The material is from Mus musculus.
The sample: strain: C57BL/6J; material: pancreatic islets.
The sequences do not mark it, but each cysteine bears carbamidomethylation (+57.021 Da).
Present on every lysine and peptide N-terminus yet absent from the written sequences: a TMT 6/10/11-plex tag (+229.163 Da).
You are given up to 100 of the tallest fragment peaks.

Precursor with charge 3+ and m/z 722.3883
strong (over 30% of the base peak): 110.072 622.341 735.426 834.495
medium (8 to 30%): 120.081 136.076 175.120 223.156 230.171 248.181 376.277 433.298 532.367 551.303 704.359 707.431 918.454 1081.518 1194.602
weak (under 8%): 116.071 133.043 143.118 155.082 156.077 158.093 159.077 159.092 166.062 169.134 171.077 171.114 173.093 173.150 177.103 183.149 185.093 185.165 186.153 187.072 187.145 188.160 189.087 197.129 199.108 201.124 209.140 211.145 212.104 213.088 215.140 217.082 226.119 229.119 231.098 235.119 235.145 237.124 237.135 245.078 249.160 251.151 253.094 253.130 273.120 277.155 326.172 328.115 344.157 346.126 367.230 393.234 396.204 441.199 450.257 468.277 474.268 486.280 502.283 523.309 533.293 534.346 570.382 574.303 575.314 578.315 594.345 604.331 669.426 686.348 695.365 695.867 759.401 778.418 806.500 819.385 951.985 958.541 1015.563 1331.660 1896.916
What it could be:
- YGTALVHLYVN(+0.98)ETLAN(+0.98)R (secure)
Chemical formula: C95[13C]4H154N23[15N]O30; Calculated monoisotopic mass: 2164.1367 Da; Intensity explained: 71%; Bonds covered: 14 of 16; Measured neutral mass: 2164.143 Da; Order not shown by the fragments: L14-N16
Peak assignments: H immonium 110.072, Y immonium 136.076, internal TA-H2O 155.082, y1-NH3 158.093, internal GT 159.077, internal TA 173.093, y1 175.120, internal AN(+0.98) 187.072, internal TL-CO 187.145, internal TL-H2O 197.129, internal VH-CO 209.140, internal ET-H2O 213.088, internal TL 215.140, internal N(+0.98)E-CO 217.082, internal HL-CO 223.156, intact tag 230.171, internal ET 231.098, internal VH 237.135, internal N(+0.98)E 245.078, internal LY-CO 249.160, internal HL 251.151, y2-NH3 273.120, internal LY 277.155, internal N(+0.98)ET-H2O 328.115, y3-NH3 344.157, internal N(+0.98)ET 346.126, b1 393.234, b2 450.257, y4 474.268, b7++ 486.280, a3 523.309, b3-H2O 533.293, b3 551.303, y5 575.314, a4 594.345, b4-H2O 604.331, b4 622.341, y6-H2O 686.348, y6 704.359, a5 707.431, b5 735.426, a6 806.500, y7 819.385, b6 834.495, y8 918.454, y9 1081.518, y10 1194.602, y11 1331.660